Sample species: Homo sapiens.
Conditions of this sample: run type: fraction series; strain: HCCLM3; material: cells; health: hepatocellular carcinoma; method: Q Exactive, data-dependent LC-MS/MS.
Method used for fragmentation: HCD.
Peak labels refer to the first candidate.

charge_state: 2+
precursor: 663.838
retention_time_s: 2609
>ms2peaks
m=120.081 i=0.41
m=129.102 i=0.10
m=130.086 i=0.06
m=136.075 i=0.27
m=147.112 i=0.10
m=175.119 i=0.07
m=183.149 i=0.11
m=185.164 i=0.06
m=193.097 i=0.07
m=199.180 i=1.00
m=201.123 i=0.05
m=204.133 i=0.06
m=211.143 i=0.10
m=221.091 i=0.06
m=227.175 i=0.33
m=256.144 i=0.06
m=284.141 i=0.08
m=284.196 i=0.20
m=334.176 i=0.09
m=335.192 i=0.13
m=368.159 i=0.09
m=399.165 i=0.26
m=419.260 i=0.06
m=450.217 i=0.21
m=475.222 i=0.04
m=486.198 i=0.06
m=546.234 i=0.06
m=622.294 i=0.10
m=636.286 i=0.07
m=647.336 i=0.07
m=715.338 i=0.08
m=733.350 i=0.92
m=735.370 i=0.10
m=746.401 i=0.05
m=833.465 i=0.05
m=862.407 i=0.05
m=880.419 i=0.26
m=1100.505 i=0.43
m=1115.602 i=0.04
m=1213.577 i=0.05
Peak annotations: 120.081 immonium F, 129.102 y1-H2O, 130.086 y1-NH3, 136.075 immonium Y, 147.112 y1, 193.097 int. GY-CO, 199.180 a2, 221.091 int. GY, 227.175 b2, 256.144 int. PW-CO, 284.141 int. PW, 284.196 b3, 334.176 int. LGY, 335.192 y3, 368.159 int. GYF, 399.165 int. PWD, 450.217 y4, 486.198 int. PWDS, 546.234 int. FPWD, 715.338 y6-H2O, 733.350 y6, 862.407 y7-H2O, 880.419 y7, 1100.505 y9, 1213.577 y10
ID: LLGYFPWDSTK
Match probability: 0.99
Runners-up: none close
Modifications: none
Formula: C65H91N13O17
Intensity explained: 84%
Neutral mass: 1325.661 Da
Residues whose order the peaks leave open: P6-W7, S9-T10